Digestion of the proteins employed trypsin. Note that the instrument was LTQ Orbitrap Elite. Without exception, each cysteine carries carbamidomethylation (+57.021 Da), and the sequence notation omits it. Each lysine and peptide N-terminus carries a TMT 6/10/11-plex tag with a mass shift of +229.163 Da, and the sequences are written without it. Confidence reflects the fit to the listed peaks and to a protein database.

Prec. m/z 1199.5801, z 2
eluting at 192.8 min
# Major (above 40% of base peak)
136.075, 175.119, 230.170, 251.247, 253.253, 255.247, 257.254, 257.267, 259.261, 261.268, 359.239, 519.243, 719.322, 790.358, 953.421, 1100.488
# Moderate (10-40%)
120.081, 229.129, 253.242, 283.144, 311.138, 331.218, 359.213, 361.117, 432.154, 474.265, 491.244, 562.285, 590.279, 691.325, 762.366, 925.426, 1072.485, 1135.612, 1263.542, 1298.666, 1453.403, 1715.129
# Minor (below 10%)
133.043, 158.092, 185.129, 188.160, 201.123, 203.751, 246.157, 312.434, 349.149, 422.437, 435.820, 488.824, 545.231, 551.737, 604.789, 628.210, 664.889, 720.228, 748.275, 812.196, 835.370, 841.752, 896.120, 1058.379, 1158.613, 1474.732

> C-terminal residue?
Arginine, i.e. R.

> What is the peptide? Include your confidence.
ECAEAYFYYGQSLLDLAR
Estimated confidence: 99%
Lower-ranked matches: -

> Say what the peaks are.
ion	m/z
F immonium	120.081
C(cam) immonium	133.043
Y immonium	136.075
y1-17	158.092
y1	175.119
LA internal	185.129
SL internal	201.123
y2-17	229.129
whole tag	230.170
y2	246.157
YF-28 internal	283.144
YF internal	311.138
a1	331.218
YGQ internal	349.149
b1	359.213
y3	359.239
CAE internal	361.117
CAEA internal	432.154
y4	474.265
a2	491.244
b2	519.243
a3	562.285
b3	590.279
a4	691.325
b4	719.322
a5	762.366
b5	790.358
a6	925.426
b6	953.421
b7	1100.488
y10	1135.612
b8	1263.542
y11	1298.666